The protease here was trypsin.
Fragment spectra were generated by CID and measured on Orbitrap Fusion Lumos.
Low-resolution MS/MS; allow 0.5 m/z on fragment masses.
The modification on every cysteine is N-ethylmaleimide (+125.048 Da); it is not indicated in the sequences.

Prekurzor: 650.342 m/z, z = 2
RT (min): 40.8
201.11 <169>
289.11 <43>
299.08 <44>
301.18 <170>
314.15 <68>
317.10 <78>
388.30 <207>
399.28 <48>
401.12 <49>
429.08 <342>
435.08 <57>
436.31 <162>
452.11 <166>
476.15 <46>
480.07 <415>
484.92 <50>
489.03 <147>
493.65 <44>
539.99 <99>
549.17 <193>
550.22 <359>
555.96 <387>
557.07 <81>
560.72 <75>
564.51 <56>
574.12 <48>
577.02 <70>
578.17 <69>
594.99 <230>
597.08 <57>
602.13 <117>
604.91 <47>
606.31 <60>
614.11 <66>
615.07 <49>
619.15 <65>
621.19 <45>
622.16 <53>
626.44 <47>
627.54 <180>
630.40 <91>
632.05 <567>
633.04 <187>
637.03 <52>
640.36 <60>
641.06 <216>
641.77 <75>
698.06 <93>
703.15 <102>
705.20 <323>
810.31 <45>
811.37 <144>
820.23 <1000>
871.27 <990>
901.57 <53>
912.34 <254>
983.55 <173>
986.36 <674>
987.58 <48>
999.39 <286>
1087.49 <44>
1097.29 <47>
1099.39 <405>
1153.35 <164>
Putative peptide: AEIDPATLTSPGK
Certainty: high, 99%
PTMs: none
Elemental formula: C56H94N14O21
Calculated monoisotopic mass: 1298.6718 Da
Bonds covered: 9 of 12
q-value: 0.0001
Neutral mass: 1298.669 Da
Stretches of unproven order: A1-E2, P5-A6, P11-G12
Explained peaks: 201.11 b2, 301.18 y3, 314.15 b3, 401.12 a4, 429.08 b4, 436.31 y9 2+, 489.03 y5, 493.65 y10 2+, 550.22 y11 2+, 597.08 b6, 602.13 y6, 641.06 precursor-H2O 2+, 698.06 b7, 703.15 y7, 811.37 b8, 871.27 y9, 912.34 b9, 986.36 y10, 999.39 b10, 1099.39 y11, 1153.35 b12